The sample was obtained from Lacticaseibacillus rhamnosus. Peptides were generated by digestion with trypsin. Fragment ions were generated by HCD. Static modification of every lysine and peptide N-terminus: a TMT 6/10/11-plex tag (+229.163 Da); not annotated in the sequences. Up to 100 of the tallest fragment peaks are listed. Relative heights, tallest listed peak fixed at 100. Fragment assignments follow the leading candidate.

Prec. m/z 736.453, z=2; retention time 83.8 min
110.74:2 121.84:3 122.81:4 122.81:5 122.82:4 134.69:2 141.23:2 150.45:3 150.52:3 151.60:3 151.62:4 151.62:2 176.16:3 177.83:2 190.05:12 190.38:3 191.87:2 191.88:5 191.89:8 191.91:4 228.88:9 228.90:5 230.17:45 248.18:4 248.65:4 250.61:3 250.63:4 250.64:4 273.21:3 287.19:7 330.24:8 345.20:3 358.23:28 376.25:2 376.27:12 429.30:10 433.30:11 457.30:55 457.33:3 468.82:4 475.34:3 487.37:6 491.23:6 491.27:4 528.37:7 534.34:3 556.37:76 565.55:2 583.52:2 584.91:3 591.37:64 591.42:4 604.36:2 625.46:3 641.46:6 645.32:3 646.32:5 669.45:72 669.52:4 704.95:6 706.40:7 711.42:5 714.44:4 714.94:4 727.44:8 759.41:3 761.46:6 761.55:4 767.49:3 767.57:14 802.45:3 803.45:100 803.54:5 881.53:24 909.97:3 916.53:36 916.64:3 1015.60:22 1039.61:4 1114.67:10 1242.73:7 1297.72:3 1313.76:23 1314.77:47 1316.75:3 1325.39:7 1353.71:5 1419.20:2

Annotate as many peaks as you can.
- 376.27: y(1)+
- 433.30: y(2)+
- 534.34: y(3)+
- 591.37: y(4)+
- 706.40: y(5)+
- 803.45: y(6)+
- 916.53: y(7)+
- 1015.60: y(8)+
- 1114.67: y(9)+
- 287.19: b(1)+
- 358.23: b(2)+
- 457.30: b(3)+
- 556.37: b(4)+
- 669.45: b(5)+
- 881.53: b(7)+
- 330.24: a(2)+
- 429.30: a(3)+
- 528.37: a(4)+
- 641.46: a(5)+
- 727.44: p-H2O++
- 230.17: tag ion

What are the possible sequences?
GAVVLPN[Deamidated]GTGK, high

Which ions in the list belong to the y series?
y1, y2, y3, y4, y5, y6, y7, y8 and y9.

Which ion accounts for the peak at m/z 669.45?
The signal at m/z 669.45 corresponds to b(5)+, namely the first 5 residues (GAVVL), charge 1+.

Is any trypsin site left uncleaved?
Zero missed sites.

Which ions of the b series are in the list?
b1, b2, b3, b4, b5 and b7.